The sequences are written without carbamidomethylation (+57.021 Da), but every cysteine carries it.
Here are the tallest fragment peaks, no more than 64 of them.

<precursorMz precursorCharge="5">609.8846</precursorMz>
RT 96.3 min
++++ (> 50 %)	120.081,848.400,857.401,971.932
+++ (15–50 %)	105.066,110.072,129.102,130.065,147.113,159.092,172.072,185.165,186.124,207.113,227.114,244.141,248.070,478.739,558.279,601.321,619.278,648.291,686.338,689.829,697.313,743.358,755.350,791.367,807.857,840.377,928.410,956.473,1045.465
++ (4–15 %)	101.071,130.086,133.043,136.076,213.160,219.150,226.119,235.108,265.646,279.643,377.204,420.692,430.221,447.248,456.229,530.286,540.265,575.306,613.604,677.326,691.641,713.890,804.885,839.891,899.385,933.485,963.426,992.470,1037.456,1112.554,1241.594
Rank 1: SRWQQGNVFSCSVMHEALHNHYTQ[Deamidated]K, probability 99%
Modified residues: deamidation on Q24; Elemental formula: C131H193N41O40S2; Monoisotopic mass: 3044.3770 Da; Share of listed intensity explained: 74%; Cleavages seen: 20 of 24; Measured neutral mass: 3044.387 Da; Order not fixed by the main ion series: S1-R2, A17-H19, T23-Q24
Explained peaks:
- imm(Q), 101.07
- imm(H), 110.07
- imm(F), 120.08
- y(1)-18, 129.10
- y(1)-17, 130.09
- imm(C(cam)), 133.04
- imm(Y), 136.08
- y(1), 147.11
- imm(W), 159.09
- int GN, 172.07
- int FS-28, 207.11
- b(2)-17, 227.11
- int FS, 235.11
- b(2), 244.14
- int SC, 248.07
- b(4)(2+), 279.64
- y(3), 377.20
- b(7)-17(2+), 420.69
- b(3), 430.22
- b(8)(2+), 478.74
- a(4), 530.29
- y(4), 540.27
- b(4), 558.28
- y(15)(3+), 619.28
- y(16)(3+), 648.29
- y(5), 677.33
- b(5), 686.34
- y(11)(2+), 689.83
- y(17)(3+), 697.31
- b(6), 743.36
- y(12)(2+), 755.35
- y(6), 791.37
- y(13)(2+), 804.89
- y(14)-17(2+), 839.89
- b(7)-17, 840.38
- y(14)(2+), 848.40
- b(7), 857.40
- b(8), 956.47
- y(16)-17(2+), 963.43
- y(16)(2+), 971.93
- y(17)(2+), 1045.47
- y(9), 1112.55
- y(10), 1241.59

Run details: organism=Homo sapiens. For digestion, trypsin was used. Dissociation method: HCD.